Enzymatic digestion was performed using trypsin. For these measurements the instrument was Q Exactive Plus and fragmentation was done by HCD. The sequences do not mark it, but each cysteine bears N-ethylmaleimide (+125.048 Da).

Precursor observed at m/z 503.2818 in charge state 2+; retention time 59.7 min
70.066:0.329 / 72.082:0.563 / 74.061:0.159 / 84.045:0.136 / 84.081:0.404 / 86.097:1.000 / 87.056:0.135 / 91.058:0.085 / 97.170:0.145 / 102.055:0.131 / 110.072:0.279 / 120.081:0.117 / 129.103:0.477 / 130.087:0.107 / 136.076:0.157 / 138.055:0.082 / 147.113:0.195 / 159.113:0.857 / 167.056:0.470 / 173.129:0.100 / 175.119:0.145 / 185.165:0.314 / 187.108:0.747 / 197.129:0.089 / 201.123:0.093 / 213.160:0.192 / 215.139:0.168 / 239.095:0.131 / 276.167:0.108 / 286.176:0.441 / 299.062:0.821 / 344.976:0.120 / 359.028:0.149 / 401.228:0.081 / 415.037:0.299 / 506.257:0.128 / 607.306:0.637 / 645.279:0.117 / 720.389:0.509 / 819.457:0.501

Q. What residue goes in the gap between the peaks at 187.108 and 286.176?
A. Subtraction gives 99.068, which matches the residue mass of valine (V) (99.068).

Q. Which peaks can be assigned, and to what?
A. y1 at 175.119, y2 at 276.167, y4 at 506.257, y5 at 607.306, y6 at 720.389, y7 at 819.457, b2 at 187.108, b3 at 286.176, y7-H2O++ at 401.228, a2 at 159.113, int(VI-CO) at 185.165, int(IT-H2O) at 197.129, int(VI) at 213.160, int(IT) at 215.139, immonium V at 72.082, immonium T at 74.061, immonium E-H2O at 84.045, immonium L/I at 86.097, immonium E at 102.055

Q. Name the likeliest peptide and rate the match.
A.
1. SVVITTETR | almost certain

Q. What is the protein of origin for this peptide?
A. Zizimin, isoform K (Ziz, M9PCG3), residues 1538 to 1546.

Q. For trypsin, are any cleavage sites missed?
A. None.

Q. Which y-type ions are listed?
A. y1, y2, y4, y5, y6 and y7.